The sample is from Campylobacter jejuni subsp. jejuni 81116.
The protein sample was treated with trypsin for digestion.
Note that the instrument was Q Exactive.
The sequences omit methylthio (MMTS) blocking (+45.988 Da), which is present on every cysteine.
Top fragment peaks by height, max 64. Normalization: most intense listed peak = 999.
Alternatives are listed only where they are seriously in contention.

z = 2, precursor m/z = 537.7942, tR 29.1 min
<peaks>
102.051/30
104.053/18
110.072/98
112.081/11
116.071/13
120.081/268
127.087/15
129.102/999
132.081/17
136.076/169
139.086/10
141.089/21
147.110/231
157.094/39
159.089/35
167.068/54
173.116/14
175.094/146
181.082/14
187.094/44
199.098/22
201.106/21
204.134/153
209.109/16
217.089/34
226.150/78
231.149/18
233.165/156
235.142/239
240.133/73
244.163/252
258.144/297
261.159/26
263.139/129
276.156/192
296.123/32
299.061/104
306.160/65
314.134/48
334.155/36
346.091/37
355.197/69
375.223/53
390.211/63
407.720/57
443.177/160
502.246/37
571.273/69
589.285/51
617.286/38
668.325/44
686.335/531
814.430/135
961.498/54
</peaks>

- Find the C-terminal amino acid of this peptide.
  K, that is, lysine.

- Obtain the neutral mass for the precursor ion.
  It comes to 1073.574 Da, via (m/z − 1.00728) × 2.

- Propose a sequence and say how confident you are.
  IFKPSEEPK - secure

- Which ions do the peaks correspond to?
  y1 147.110
y2 244.163
y4 502.246
y5 589.285
y6 686.335
y7 814.430
y7++ 407.720
y8 961.498
b2 261.159
y1-H2O 129.102
y3-H2O 355.197
y5-H2O 571.273
y6-H2O 668.325
b4-NH3++ 235.142
a2 233.165
int PSE-H2O 296.123
int PSE 314.134
int PSEE 443.177
immonium F 120.081

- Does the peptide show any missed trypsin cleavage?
  No missed cleavages.

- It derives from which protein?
  Multicopper oxidase CueO (cueO, A0A5T0QEG6), residues 365 to 373 (not unique: other genes encoding it, 2).